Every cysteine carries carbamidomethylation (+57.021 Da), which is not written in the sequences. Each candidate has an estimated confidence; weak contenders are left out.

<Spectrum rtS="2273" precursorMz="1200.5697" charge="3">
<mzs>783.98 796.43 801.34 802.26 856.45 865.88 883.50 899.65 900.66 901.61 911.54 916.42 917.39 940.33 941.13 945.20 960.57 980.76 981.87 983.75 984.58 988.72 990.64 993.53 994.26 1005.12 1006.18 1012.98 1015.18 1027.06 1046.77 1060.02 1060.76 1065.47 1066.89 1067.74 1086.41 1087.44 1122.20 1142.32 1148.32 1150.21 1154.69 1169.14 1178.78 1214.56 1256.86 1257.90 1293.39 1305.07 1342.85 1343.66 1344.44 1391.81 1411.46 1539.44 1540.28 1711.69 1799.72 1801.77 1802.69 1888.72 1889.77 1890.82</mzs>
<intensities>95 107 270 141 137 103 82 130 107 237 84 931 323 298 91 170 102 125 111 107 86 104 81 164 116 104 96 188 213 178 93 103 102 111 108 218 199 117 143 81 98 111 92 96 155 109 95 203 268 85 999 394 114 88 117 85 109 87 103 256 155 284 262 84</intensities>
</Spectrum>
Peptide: SPTVAGPEPAPVQVAEEAASPAAEEGAAVDPGSDGSPGK (possible, 60%); or another sequence or form (possible, 40%)
Matched peaks: [(801.34, "y(9)+"), (916.42, "y(10)+"), (1086.41, "y(12)+"), (1214.56, "y(14)+"), (1711.69, "y(19)+"), (856.45, "y(19)++"), (1801.77, "b(19)+"), (901.61, "b(19)++"), (1888.72, "b(20)+"), (945.20, "b(20)++"), (993.53, "b(21)++"), (1257.90, "b(27)++"), (1293.39, "b(28)++"), (1342.85, "b(29)++"), (802.26, "y(9)+ iso1"), (917.39, "y(10)+ iso1"), (1087.44, "y(12)+ iso1"), (1802.69, "b(19)+ iso1"), (1889.77, "b(20)+ iso1")]

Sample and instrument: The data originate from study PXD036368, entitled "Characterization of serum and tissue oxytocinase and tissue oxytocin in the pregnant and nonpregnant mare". The sample is from Equus caballus. The digest was prepared with trypsin. What were the spectra measured on? Orbitrap Fusion. Fragments were measured at unit resolution, so match them within 0.5 m/z.